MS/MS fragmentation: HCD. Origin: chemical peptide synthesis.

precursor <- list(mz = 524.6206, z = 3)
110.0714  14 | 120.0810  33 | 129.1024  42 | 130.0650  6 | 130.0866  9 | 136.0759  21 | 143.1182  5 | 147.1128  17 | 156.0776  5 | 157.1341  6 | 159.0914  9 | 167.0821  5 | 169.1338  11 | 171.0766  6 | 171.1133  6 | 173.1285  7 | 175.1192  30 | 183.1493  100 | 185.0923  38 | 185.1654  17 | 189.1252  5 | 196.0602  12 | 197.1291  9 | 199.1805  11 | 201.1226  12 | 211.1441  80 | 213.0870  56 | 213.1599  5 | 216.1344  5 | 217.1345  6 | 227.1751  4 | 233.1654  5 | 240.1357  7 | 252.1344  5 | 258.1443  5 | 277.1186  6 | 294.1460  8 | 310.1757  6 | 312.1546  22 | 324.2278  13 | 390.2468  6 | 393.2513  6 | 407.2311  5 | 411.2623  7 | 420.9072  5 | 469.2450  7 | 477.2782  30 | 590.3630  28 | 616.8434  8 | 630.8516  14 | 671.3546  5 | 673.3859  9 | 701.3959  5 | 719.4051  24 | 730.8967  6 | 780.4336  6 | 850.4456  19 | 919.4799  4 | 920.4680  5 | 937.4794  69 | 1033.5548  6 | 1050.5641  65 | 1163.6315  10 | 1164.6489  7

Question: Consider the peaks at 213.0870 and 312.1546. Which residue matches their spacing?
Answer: The separation is 99.0676, consistent with valine (V) at residue mass 99.0684.

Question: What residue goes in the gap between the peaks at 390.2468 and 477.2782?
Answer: A gap of 87.0314 fits serine (S), residue mass 87.0320.

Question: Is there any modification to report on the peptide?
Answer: No reportable modification.

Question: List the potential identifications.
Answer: DPVPIISMEISSKR
How sure: 99%

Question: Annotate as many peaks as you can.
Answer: 169.1338 [int. PV-CO]; 173.1285 [int. IS-CO]; 175.1192 [y1]; 183.1493 [int. PI-CO]; 185.0923 [a2]; 197.1291 [int. PV]; 199.1805 [int. II-CO]; 201.1226 [int. IS]; 211.1441 [int. PI]; 213.0870 [b2]; 216.1344 [int. SK]; 227.1751 [int. II]; 294.1460 [b3-H2O]; 312.1546 [b3]; 324.2278 [int. PII]; 390.2468 [y3]; 411.2623 [int. PIIS]; 420.9072 [y11³⁺]; 469.2450 [y8²⁺]; 477.2782 [y4]; 590.3630 [y5]; 630.8516 [y11²⁺]; 701.3959 [y6-H2O]; 719.4051 [y6]; 850.4456 [y7]; 937.4794 [y8]; 1050.5641 [y9]